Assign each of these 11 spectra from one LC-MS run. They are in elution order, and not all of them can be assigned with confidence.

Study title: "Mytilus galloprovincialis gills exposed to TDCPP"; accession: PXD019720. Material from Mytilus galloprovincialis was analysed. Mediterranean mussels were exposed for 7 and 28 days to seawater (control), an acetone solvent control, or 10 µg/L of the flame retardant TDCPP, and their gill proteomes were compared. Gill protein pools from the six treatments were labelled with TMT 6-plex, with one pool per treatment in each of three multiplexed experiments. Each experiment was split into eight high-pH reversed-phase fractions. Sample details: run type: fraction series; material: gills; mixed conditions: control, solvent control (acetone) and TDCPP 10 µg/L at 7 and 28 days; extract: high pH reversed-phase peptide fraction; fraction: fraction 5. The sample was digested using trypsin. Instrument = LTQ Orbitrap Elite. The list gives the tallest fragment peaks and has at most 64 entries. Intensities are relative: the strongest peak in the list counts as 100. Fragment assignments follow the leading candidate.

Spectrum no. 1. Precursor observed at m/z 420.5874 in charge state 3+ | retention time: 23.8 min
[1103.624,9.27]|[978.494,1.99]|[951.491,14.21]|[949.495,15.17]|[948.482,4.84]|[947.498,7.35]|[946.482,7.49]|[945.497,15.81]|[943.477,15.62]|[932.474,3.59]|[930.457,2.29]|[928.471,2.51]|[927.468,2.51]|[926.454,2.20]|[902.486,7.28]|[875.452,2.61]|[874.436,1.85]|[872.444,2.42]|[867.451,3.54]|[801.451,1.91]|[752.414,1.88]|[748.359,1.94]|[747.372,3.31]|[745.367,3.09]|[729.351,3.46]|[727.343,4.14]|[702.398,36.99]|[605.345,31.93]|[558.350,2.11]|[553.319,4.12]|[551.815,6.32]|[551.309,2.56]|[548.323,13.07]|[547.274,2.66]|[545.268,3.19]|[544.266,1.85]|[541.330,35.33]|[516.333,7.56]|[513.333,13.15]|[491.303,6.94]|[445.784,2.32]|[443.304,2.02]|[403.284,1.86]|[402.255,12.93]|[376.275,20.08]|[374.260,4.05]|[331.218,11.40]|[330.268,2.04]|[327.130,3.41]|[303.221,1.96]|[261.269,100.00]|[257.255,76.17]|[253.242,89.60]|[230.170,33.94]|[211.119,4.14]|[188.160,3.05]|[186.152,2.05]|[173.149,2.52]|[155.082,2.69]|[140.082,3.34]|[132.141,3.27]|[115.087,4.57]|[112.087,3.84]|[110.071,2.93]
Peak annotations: 376.28 is y1 +K[+229.1629], 491.30 is y2 +D, 548.32 is y3 +G, 605.35 is y4 +G, 702.40 is y5 +P, 331.22 is b1 +[+229.1629]-T, 402.26 is b2 +A, 558.35 is b3 +R, 541.33 is b3-17, 867.45 is b7-17, 303.22 is a1, 374.26 is a2, 327.13 is PGGD internal, 112.09 is Imm-R-17, 230.17 is intact tag
Interpretation: [+229.1629]-TARPGGDK[+229.1629]
How sure: 0.99
Modified residues: a TMT 6/10/11-plex tag on the N-terminus and a TMT 6/10/11-plex tag on K8
Chemical formula: C48[13C]8H96N14[15N]2O16
Calculated mass: 1258.7399 Da
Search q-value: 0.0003
Measured neutral mass: 1258.740 Da

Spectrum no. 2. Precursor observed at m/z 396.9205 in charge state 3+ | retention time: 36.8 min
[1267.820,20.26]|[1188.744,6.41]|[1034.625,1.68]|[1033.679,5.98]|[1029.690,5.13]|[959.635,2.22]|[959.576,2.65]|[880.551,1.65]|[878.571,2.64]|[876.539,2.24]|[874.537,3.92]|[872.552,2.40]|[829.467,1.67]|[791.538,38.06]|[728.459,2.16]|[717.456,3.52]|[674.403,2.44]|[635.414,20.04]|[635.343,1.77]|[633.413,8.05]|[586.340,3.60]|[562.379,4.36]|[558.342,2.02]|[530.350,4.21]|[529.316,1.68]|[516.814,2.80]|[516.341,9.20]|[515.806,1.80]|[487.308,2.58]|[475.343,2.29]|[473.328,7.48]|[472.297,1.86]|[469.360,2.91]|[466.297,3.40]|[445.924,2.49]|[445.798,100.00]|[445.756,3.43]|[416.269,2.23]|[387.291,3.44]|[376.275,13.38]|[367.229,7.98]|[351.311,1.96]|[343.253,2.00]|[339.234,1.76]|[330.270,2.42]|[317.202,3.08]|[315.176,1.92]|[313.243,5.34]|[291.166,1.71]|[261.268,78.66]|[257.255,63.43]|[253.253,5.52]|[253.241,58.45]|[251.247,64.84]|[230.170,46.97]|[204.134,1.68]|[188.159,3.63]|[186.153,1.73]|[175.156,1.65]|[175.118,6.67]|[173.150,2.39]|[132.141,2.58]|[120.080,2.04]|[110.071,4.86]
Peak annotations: 175.12 is y1 +R, 717.46 is y5, 343.25 is b1 +[+229.1629]-I, 472.30 is b2 +E, 529.32 is b3 +G, 586.34 is b4 +G, 829.47 is y6-17, 558.34 is a4, 1188.74 is parent, 230.17 is intact tag
Interpretation: [+229.1629]-IEGGAK[+229.1629]R
How sure: 0.65
Competing matches: [+229.1629]-LEGGAK[+229.1629]R, probability 0.25
The sequence fits with Ile and with Leu.
Measured neutral mass: 1187.740 Da

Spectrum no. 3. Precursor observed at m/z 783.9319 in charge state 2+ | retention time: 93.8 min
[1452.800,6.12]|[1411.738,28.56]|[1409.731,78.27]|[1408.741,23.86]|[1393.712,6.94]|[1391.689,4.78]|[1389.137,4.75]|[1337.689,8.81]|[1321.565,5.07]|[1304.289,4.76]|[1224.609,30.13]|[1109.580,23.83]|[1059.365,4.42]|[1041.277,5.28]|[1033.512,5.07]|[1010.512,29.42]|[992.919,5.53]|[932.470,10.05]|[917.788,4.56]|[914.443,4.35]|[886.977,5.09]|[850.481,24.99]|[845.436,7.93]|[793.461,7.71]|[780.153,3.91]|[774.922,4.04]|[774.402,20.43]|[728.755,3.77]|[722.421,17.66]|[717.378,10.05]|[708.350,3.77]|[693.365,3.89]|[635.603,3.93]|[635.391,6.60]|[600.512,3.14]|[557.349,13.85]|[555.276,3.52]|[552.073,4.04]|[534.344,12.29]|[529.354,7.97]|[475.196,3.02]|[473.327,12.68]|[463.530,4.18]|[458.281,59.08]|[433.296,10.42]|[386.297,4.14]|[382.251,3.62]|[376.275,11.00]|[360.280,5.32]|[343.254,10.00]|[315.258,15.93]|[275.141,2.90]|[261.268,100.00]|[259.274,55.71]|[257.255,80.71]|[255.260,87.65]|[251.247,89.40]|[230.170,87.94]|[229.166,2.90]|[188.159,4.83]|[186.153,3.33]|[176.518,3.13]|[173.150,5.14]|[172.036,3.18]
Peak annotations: 376.28 is y1 +K[+229.1629], 433.30 is y2 +G, 534.34 is y3 +T, 635.39 is y4 +T, 722.42 is y5 +S, 793.46 is y6 +A, 850.48 is y7 +G, 1010.51 is y8 +C[+57.0215], 1109.58 is y9 +V, 1224.61 is y10 +D, 343.25 is b1 +[+229.1629]-I, 458.28 is b2 +D, 557.35 is b3 +V, 717.38 is b4 +C[+57.0215], 774.40 is b5 +G, 845.44 is b6 +A, 932.47 is b7 +S, 1033.51 is b8 +T, 315.26 is a1, 529.35 is a3, 774.92 is parent-18^2, 230.17 is intact tag
Interpretation: [+229.1629]-IDVC[+57.0215]GASTTGK[+229.1629]
How sure: 0.99
Modified residues: a TMT 6/10/11-plex tag on the N-terminus, carbamidomethylation on C4 and a TMT 6/10/11-plex tag on K11
Chemical formula: C60[13C]8H117N15[15N]2O22S
Calculated mass: 1565.8489 Da
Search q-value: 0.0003
Measured neutral mass: 1565.849 Da

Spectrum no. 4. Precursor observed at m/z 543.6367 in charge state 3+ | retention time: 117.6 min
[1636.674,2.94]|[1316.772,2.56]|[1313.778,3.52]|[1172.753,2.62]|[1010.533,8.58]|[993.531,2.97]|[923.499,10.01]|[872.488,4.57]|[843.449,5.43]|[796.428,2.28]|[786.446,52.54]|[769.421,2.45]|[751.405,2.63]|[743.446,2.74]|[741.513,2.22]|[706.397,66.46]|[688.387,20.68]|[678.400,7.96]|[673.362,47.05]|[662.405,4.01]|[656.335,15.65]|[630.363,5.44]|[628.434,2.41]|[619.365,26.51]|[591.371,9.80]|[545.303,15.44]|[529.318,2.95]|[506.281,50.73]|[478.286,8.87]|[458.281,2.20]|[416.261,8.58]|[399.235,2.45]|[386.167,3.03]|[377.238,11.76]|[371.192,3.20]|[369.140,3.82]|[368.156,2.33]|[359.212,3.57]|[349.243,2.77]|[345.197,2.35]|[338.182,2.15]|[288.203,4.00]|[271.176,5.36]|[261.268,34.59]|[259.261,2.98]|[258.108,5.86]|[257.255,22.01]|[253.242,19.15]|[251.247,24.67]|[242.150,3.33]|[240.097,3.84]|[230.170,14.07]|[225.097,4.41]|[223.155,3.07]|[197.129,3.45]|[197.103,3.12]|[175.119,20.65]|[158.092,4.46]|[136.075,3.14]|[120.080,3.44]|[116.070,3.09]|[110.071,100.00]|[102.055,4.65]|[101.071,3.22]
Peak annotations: 175.12 is y1 +R, 288.20 is y2 +L, 416.26 is y3 +Q, 545.30 is y4 +E, 673.36 is y5 +Q, 786.45 is y6 +L, 923.50 is y7 +H, 1010.53 is y8 +S, 377.24 is b1 +[+229.1629]-F, 506.28 is b2 +E, 619.37 is b3 +I, 706.40 is b4 +S, 843.45 is b5 +H, 158.09 is y1-17, 271.18 is y2-17, 399.24 is y3-17, 656.34 is y5-17, 769.42 is y6-17, 688.39 is b4-18, 349.24 is a1, 478.29 is a2, 591.37 is a3, 678.40 is a4, 197.10 is SH-28 internal, 225.10 is SH internal, 240.10 is QE-18 internal, 242.15 is LQ internal, 258.11 is QE internal, 338.18 is ISH internal, 368.16 is QEQ-18 internal, 371.19 is LQE internal, 386.17 is QEQ internal, 101.07 is Imm-Q, 102.06 is Imm-E, 110.07 is Imm-H, 120.08 is Imm-F, 230.17 is intact tag
Interpretation: [+229.1629]-FEISHLQEQLR
How sure: 0.99
Modified residues: a TMT 6/10/11-plex tag on the N-terminus
Chemical formula: C70[13C]4H118N19[15N]O21
Calculated mass: 1627.8885 Da
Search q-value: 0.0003
Measured neutral mass: 1627.888 Da

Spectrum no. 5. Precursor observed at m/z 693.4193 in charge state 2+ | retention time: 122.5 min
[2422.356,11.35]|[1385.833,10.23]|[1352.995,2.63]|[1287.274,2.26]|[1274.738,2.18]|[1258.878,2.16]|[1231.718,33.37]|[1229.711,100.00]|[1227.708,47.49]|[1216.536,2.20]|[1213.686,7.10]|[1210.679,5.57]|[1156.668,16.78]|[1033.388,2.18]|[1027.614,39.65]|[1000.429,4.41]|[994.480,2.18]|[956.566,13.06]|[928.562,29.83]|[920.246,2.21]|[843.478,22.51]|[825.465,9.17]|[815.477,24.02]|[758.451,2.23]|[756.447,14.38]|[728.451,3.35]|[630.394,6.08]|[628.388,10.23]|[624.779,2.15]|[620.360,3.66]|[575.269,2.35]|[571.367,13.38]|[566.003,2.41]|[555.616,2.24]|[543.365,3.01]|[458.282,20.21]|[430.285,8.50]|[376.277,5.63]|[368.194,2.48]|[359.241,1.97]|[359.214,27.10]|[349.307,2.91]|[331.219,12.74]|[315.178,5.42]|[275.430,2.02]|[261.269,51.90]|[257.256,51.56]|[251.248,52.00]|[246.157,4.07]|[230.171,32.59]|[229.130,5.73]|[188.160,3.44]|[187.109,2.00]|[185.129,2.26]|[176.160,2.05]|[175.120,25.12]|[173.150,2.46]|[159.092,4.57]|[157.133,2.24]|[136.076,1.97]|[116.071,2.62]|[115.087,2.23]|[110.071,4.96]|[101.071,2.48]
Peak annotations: 175.12 is y1 +R, 246.16 is y2 +A, 359.24 is y3 +I, 543.37 is y5 +LA, 630.39 is y6 +S, 758.45 is y7 +Q, 815.48 is y8 +G, 928.56 is y9 +L, 359.21 is b1 +[+229.1629]-E, 458.28 is b2 +V, 571.37 is b3 +L, 628.39 is b4 +G, 756.45 is b5 +Q, 843.48 is b6 +S, 956.57 is b7 +L, 229.13 is y2-17, 825.47 is b6-18, 331.22 is a1, 728.45 is a5, 1385.83 is parent, 101.07 is Imm-Q, 230.17 is intact tag
Interpretation: [+229.1629]-EVLGQSLAIAR
How sure: 0.99
Modified residues: a TMT 6/10/11-plex tag on the N-terminus
Chemical formula: C58[13C]4H109N16[15N]O18
Calculated mass: 1384.8241 Da
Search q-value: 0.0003
Measured neutral mass: 1384.824 Da

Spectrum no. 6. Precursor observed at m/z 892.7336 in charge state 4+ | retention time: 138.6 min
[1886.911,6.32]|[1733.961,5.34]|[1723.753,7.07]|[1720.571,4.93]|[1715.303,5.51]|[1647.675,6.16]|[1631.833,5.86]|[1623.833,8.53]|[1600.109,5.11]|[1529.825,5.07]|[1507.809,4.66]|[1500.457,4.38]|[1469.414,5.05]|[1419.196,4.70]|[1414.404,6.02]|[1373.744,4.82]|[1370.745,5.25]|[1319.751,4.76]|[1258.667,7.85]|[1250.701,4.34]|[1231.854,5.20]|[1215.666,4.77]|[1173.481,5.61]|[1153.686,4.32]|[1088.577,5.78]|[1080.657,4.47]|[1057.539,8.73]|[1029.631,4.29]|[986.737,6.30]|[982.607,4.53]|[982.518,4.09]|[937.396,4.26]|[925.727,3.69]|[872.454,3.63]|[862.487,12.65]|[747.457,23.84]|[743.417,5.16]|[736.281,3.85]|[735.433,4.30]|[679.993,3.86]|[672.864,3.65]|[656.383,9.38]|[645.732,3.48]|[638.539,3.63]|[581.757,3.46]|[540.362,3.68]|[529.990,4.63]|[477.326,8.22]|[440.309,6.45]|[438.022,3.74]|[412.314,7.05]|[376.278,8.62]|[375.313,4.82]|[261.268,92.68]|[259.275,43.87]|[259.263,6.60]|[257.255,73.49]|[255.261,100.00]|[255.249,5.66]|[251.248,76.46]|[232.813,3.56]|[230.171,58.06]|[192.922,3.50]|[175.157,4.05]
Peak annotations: 376.28 is y1 +K[+229.1629], 477.33 is y2 +T, 747.46 is y5 +GNV, 862.49 is y6 +D, 440.31 is b2 +[+229.1629]-PI, 656.38 is b4 +SE, 743.42 is b5 +S, 872.45 is b6 +E, 1057.54 is b8 +AN, 412.31 is a2, 230.17 is intact tag
Interpretation: [+229.1629]-PISESEANK[+229.1629]IFDVC[+57.0215]DANK[+229.1629]DGNVTK[+229.1629]
How sure: 0.90
Modified residues: a TMT 6/10/11-plex tag on the N-terminus, a TMT 6/10/11-plex tag on K9, carbamidomethylation on C14, a TMT 6/10/11-plex tag on K18 and a TMT 6/10/11-plex tag on K24
Chemical formula: C143[13C]16H259N35[15N]4O50S
Calculated mass: 3566.9062 Da
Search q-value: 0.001
Measured neutral mass: 3566.905 Da

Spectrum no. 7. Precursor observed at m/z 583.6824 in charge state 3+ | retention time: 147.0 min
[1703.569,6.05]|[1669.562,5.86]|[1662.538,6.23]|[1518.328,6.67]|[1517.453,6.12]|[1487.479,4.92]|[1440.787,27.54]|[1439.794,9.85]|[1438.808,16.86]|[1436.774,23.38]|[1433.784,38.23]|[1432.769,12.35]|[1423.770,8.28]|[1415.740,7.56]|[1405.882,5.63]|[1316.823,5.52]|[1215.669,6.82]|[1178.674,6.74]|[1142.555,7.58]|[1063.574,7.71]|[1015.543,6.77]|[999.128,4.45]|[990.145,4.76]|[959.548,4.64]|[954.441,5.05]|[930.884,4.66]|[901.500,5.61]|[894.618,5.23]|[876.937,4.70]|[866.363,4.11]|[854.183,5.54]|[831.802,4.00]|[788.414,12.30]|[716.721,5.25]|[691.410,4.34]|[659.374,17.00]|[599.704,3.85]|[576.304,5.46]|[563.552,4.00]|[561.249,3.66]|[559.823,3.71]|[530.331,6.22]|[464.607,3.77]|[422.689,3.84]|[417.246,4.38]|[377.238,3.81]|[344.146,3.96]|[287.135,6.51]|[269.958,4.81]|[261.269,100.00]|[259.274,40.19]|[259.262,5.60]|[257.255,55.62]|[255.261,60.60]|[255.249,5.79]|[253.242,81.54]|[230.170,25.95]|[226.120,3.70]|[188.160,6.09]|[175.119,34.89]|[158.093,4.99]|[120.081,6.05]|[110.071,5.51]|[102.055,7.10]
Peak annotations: 175.12 is y1 +R, 417.25 is y3 +IE, 530.33 is y4 +L, 659.37 is y5 +E, 788.41 is y6 +E, 901.50 is y7 +I, 1015.54 is y8 +N, 377.24 is b1 +[+229.1629]-F, 158.09 is y1-17, 287.14 is y2-17, 102.06 is Imm-E, 120.08 is Imm-F, 230.17 is intact tag
Interpretation: [+229.1629]-FK[+229.1629]NIEELIER
How sure: 0.90
Modified residues: a TMT 6/10/11-plex tag on the N-terminus and a TMT 6/10/11-plex tag on K2
Chemical formula: C74[13C]8H135N17[15N]2O22
Calculated mass: 1748.0238 Da
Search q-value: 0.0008
Measured neutral mass: 1748.025 Da

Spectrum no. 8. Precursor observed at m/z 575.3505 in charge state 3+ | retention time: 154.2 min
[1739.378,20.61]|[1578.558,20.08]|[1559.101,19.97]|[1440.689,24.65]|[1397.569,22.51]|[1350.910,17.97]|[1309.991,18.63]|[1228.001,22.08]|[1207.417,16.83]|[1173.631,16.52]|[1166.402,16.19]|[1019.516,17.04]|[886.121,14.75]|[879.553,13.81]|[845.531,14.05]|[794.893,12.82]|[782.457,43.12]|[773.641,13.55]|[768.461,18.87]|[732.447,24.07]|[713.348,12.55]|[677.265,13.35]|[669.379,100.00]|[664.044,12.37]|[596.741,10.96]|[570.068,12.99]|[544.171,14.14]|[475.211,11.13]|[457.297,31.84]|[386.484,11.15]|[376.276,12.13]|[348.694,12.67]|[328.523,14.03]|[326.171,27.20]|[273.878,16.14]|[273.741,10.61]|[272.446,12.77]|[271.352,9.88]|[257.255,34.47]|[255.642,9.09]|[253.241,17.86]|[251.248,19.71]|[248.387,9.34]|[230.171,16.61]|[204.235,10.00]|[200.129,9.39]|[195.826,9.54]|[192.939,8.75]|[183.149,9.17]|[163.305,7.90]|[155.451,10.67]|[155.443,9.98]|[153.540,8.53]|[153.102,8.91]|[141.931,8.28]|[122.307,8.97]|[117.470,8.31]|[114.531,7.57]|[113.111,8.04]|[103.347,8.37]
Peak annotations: 376.28 is y1 +K[+229.1629], 732.45 is y4 +DIQ, 845.53 is y5 +L, 457.30 is b2 +[+229.1629]-IN, 669.38 is b4 +PD, 782.46 is b5 +I, 326.17 is PDI internal, 230.17 is intact tag
Interpretation: [+229.1629]-INPDIPLDIQK[+229.1629]
How sure: 0.99
Modified residues: a TMT 6/10/11-plex tag on the N-terminus and a TMT 6/10/11-plex tag on K11
Chemical formula: C73[13C]8H136N16[15N]2O22
Calculated mass: 1723.0286 Da
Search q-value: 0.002
Measured neutral mass: 1723.030 Da

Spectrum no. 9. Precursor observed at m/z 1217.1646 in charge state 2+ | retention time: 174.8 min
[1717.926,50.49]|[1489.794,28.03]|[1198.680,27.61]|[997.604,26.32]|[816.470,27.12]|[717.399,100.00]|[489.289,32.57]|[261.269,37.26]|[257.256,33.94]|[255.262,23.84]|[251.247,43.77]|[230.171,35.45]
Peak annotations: 997.60 is y9, 1198.68 is y11 +SN, 1489.79 is y13 +QY, 489.29 is b3 +[+229.1629]-SAT, 717.40 is b5 +ID, 816.47 is b6 +V, 230.17 is intact tag
Interpretation: [+229.1629]-SATIDVQQYSNPVITIEGIR
How sure: 0.90
Modified residues: a TMT 6/10/11-plex tag on the N-terminus
Chemical formula: C104[13C]4H178N27[15N]O35
Calculated mass: 2432.3114 Da
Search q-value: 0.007
Measured neutral mass: 2432.315 Da

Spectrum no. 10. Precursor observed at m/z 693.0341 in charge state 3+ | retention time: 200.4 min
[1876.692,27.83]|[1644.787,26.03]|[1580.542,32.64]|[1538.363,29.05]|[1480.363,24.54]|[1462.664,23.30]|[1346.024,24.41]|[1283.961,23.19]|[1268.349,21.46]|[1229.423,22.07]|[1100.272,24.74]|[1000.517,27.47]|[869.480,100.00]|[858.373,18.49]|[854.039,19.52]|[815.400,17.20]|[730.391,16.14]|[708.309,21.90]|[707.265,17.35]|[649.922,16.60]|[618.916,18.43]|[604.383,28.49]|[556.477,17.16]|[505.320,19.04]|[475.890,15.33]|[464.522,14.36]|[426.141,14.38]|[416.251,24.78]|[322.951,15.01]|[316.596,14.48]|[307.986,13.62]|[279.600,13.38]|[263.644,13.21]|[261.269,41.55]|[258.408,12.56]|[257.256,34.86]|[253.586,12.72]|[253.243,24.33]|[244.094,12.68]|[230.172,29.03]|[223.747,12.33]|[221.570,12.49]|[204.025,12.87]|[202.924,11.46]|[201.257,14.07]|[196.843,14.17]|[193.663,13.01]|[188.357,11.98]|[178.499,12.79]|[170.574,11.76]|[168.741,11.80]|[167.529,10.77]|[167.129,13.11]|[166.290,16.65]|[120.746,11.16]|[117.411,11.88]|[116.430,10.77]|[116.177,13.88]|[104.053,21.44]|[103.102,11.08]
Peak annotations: 505.32 is y2 +EK[+229.1629], 604.38 is y3 +V, 416.25 is b1 +[+229.1629]-W, 869.48 is b6, 1000.52 is b7 +M, 104.05 is Imm-M, 230.17 is intact tag
Interpretation: [+229.1629]-WPAGLDMVDQMVEK[+229.1629]
How sure: 0.90
Modified residues: a TMT 6/10/11-plex tag on the N-terminus and a TMT 6/10/11-plex tag on K14
Chemical formula: C87[13C]8H151N19[15N]2O26S2
Calculated mass: 2076.0790 Da
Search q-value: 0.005
Measured neutral mass: 2076.080 Da

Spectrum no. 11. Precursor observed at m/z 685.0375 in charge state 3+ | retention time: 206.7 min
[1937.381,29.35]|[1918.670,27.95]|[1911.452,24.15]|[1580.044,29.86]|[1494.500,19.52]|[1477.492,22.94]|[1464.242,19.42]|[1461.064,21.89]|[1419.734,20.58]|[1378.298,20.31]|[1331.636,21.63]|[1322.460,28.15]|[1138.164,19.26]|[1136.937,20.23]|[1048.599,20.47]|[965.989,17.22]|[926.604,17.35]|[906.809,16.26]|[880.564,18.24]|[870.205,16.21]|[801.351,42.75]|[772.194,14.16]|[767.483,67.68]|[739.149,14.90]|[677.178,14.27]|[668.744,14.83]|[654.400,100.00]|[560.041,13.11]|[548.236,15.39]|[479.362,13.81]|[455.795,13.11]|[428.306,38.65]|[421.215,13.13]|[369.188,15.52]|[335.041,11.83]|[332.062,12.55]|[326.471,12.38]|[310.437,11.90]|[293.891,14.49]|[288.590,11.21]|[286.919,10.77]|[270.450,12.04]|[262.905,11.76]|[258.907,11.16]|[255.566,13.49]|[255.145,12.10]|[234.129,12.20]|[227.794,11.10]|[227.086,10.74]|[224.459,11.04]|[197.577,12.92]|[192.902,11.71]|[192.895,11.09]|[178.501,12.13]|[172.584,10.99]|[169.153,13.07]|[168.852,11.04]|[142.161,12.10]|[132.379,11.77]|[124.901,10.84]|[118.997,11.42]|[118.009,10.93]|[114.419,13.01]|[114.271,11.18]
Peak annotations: 801.35 is y7, 428.31 is b2 +[+229.1629]-VV, 654.40 is b4 +PE, 767.48 is b5 +L, 880.56 is b6 +L, 255.15 is y2-17, 369.19 is y3-17
Interpretation: [+229.1629]-VVPELLQIMDDNANPR
How sure: 0.90
Modified residues: a TMT 6/10/11-plex tag on the N-terminus
Chemical formula: C86[13C]4H150N23[15N]O28S
Calculated mass: 2052.0877 Da
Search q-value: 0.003
Measured neutral mass: 2052.091 Da